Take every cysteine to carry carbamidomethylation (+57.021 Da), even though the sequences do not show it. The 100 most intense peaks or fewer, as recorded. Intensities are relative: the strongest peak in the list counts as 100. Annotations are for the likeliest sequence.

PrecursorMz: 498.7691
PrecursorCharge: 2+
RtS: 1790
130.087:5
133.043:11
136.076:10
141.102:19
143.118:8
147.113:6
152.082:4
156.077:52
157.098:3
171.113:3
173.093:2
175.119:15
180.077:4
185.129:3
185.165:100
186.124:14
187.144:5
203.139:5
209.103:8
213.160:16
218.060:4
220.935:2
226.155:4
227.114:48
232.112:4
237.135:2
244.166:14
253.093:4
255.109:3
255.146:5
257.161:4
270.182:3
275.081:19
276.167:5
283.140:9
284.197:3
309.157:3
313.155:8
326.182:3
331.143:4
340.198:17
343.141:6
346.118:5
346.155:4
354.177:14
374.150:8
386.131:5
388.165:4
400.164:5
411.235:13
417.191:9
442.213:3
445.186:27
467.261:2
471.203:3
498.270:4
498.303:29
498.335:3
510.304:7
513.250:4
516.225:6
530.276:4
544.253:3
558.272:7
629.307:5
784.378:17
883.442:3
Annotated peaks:
133.043	immonium C(cam)
143.118	internal-VA-CO
156.077	y(1)
157.098	internal-VG
171.113	internal-VA
185.129	internal-AI
185.165	a(2)
209.103	y(2)-H2O
213.160	b(2)
218.060	internal-GC
227.114	y(2)
270.182	b(3)
275.081	internal-GGC
284.197	internal-VAI
331.143	internal-CVA
340.198	y(3)
374.150	internal-VGGC
388.165	internal-GCVA
411.235	y(4)
510.304	y(5)
784.378	y(8)
883.442	y(9)
Proposed peptide: IVGGCVAIAH
Conf.: 99%
Also possible: none found
Molecular formula: C43H73N13O12S; Share of listed intensity explained: 54%; Bond coverage: 8 of 9; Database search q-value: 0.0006; Neutral mass: 995.524 Da; Specificity: one end was not made by the enzyme; Order not fixed by the main ion series: G4-C5

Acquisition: The sample comes from Equus caballus. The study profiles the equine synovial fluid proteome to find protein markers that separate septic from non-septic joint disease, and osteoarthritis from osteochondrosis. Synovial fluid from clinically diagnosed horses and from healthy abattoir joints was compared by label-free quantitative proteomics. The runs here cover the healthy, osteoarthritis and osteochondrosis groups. Sample conditions: material: synovial fluid; health: osteoarthritis; extract: ProteoMiner low-abundance protein enrichment, on-bead tryptic digest. Peptides were produced with trypsin as the protease. Analysis was carried out on Q Exactive.